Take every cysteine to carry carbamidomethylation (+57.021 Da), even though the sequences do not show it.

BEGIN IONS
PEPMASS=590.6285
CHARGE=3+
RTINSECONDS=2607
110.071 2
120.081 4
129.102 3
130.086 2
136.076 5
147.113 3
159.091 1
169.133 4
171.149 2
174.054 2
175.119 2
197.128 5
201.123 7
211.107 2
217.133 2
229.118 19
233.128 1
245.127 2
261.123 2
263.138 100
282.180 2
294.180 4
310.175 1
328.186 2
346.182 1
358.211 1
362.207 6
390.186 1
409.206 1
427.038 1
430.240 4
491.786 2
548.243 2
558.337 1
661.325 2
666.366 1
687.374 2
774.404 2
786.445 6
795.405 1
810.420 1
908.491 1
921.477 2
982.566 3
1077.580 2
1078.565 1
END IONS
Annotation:
immonium H: 110.071
y1: 175.119
y4: 430.240
y6: 666.366
y7: 795.405
y8: 908.491
Best match: AGLGMM(+15.99)EGVLEHVPSAR
Confidence: about even, 45%
Other contenders: AGLGM(+15.99)MEGVLEHVPSAR (about even, 40%)
These differ only in where the modification sits.

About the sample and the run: Proteins were proteolysed with trypsin. Instrument used: Q Exactive. Fragmentation used: HCD.